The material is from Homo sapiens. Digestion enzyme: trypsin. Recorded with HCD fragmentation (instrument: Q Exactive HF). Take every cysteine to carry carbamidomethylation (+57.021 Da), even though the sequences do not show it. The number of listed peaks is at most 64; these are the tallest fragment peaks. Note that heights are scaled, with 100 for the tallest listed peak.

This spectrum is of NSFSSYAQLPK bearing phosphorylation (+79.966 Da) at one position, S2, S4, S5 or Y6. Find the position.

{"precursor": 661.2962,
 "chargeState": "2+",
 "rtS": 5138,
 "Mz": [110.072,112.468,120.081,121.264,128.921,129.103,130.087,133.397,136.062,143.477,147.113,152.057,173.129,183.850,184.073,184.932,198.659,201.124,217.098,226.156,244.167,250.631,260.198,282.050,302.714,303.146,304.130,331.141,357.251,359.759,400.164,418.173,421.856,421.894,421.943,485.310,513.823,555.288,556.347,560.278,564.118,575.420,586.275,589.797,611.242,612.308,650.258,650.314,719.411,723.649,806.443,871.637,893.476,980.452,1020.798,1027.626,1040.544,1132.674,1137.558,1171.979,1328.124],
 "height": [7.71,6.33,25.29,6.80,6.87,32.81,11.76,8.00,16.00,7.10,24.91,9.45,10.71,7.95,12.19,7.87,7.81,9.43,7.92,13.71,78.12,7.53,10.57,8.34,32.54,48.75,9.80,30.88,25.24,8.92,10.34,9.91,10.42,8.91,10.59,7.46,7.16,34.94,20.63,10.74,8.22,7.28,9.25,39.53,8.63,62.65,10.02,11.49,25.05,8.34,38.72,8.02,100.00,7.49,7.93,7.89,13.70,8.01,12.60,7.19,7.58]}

The modification sits at S2, so the peptide is NS(ph)FSSYAQLPK. On the basis of b2 at 282.050, y8 at 893.476 and y9 at 1040.544, the site that fits is S2, not S4. A modification at S2 accounts for y7 at 806.443, y8 at 893.476 and y9 at 1040.544, whereas one at S5 does not. The observation of y6 at 719.411, y7 at 806.443 and y8 at 893.476 is consistent with S2 and inconsistent with Y6.

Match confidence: very strong
Annotation:
mz,ion
120.081,imm(F)
129.103,y1-H2O
130.087,y1-NH3
147.113,y1
184.073,b2-H3PO4
226.156,y2-H2O
244.167,y2
282.050,b2
331.141,b3-H3PO4
357.251,y3
418.173,b4-H3PO4
485.310,y4
555.288,y10-H3PO4++
556.347,y5
612.308,prec-H3PO4++
719.411,y6
806.443,y7
893.476,y8
980.452,b9-H3PO4
1040.544,y9